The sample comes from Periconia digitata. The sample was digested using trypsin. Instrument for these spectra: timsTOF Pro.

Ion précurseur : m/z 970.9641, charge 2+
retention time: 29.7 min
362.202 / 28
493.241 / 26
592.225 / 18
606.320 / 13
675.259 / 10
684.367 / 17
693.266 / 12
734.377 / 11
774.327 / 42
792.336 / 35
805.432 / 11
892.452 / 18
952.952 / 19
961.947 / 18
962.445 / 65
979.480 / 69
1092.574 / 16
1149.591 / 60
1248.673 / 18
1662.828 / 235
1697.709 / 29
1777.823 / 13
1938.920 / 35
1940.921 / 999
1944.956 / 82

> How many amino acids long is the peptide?
Residue count: 18.

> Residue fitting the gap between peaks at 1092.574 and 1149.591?
The gap equals 57.017 and corresponds to glycine (G), which has a residue mass of 57.021.

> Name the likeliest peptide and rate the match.
YDPESTVGLSSAQIMTNK (firm)

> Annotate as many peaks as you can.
{"1940.921": "precursor", "1662.828": "y_16", "979.480": "y_9", "962.445": "b_9", "1149.591": "y_11", "774.327": "b_7-H2O", "792.336": "b_7", "362.202": "y_3", "493.241": "y_4", "592.225": "b_5", "1248.673": "y_12", "892.452": "y_8", "961.947": "precursor-H2O++", "1092.574": "y_10", "606.320": "y_5", "1777.823": "b_17-NH3", "693.266": "b_6", "805.432": "y_7", "734.377": "y_6", "675.259": "b_6-H2O"}

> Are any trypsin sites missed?
There are none.

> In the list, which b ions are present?
b5, b6, b7 and b9.

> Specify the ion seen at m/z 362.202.
m/z 362.202 is identified as y_3, representing the last 3 residues (TNK), charge 1+.

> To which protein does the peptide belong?
GH16 domain-containing protein (PDIGIT_LOCUS1135, A0A9W4U4Q9), residues 67 to 84.